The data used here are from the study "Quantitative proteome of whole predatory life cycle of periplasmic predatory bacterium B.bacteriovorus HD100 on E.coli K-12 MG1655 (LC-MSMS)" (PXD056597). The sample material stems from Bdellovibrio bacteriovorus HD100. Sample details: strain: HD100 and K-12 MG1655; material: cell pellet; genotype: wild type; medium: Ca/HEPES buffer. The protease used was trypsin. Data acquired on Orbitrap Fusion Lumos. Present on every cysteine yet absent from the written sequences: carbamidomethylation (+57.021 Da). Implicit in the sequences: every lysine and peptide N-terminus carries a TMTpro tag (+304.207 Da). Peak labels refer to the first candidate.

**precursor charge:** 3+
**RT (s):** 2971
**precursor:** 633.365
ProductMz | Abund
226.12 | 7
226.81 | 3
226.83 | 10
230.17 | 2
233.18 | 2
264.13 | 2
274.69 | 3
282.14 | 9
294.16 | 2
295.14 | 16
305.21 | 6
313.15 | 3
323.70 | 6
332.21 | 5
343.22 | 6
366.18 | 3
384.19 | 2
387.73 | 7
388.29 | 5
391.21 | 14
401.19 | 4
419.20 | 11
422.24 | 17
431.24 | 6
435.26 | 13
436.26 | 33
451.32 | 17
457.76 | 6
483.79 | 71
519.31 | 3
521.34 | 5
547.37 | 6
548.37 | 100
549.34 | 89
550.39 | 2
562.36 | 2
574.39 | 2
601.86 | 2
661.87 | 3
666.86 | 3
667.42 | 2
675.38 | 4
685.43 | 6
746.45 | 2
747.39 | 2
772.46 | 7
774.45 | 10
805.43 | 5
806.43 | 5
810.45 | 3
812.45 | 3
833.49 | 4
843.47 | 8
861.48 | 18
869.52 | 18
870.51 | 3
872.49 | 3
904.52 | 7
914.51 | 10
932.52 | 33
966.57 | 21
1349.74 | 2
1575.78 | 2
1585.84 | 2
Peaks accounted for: y1 at 451.32, y2 at 548.37, y2^2+ at 274.69, y3 at 685.43, y3^2+ at 343.22, y4 at 772.46, y5 at 869.52, y5^2+ at 435.26, y6 at 966.57, y6^2+ at 483.79, y7^2+ at 519.31, y10 at 1349.74, y10^2+ at 675.38, b1 at 436.26, b2 at 549.34, b4 at 774.45, b5 at 861.48, b6 at 932.52, y3-H2O at 667.42, b5-H2O at 843.47, b6-H2O at 914.51, b10-H2O^2+ at 666.86, a2 at 521.34, a4 at 746.45, a5 at 833.49, a6 at 904.52, int(PQ) at 226.12, int(PPS-H2O) at 264.13, int(PPS) at 282.14, int(PQS-H2O) at 295.14, int(PQS) at 313.15, int(PQSA) at 384.19, int(PPSH) at 419.20, cleaved tag at 305.21
Putative peptide: MLPQSAPPSHPK
Certainty: almost certain
Elemental formula: C73[13C]14H142N18[15N]4O22S
Explained intensity: 80%
Cleavages seen: 10 of 11
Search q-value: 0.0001
Protein: General secretion pathway protein C (gspC, Q6MMM7)
Protein positions: 41-52
Protein's organism: Bdellovibrio bacteriovorus